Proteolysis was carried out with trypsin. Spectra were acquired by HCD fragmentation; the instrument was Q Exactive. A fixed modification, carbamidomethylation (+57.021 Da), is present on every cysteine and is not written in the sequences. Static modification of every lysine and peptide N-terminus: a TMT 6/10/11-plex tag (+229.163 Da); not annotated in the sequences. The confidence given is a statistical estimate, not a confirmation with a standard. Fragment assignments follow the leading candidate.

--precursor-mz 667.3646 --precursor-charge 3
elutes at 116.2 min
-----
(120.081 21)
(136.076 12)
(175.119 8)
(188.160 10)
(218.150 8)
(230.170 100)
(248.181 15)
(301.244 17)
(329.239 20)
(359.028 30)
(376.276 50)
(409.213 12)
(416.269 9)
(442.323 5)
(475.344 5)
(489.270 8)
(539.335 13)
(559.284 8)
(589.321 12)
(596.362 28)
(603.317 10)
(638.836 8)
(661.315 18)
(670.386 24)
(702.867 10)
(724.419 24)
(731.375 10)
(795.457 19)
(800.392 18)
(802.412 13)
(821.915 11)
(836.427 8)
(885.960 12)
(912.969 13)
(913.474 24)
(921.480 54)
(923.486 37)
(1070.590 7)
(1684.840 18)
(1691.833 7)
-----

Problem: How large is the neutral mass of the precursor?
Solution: (m/z − 1.00728) × 3 = 1999.072 Da.

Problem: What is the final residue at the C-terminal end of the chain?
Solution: It is lysine (K).

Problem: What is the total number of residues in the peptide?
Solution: 15 residues.

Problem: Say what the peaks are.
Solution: 376.276 [y1], 539.335 [y2], 596.362 [y3], 724.419 [y5], 795.457 [y6], 1070.590 [y9], 670.386 [y11^2], 836.427 [y14^2], 329.239 [b1], 489.270 [b2], 661.315 [b4], 409.213 [b5^2], 603.317 [b9^2], 638.836 [b10^2], 702.867 [b12^2], 731.375 [b13^2], 800.392 [b5-NH3], 913.474 [b6-NH3], 559.284 [b8-NH3^2], 301.244 [a1], 120.081 [F immonium], 136.076 [Y immonium], 230.170 [cleaved tag]

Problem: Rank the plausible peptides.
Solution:
#1 VCGDRIFGAAGAGYK [99%]

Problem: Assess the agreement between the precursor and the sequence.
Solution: The calculated m/z equals 667.3644; accordingly, the error equals +0.2 ppm.

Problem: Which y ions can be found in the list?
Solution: y1, y2, y3, y5, y6, y9, y11 and y14.

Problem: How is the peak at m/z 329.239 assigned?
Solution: Peak at m/z 329.239, assigned b1: the first residue (V), charge 1+.

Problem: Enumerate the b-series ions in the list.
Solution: b1, b2, b4, b5, b9, b10, b12 and b13.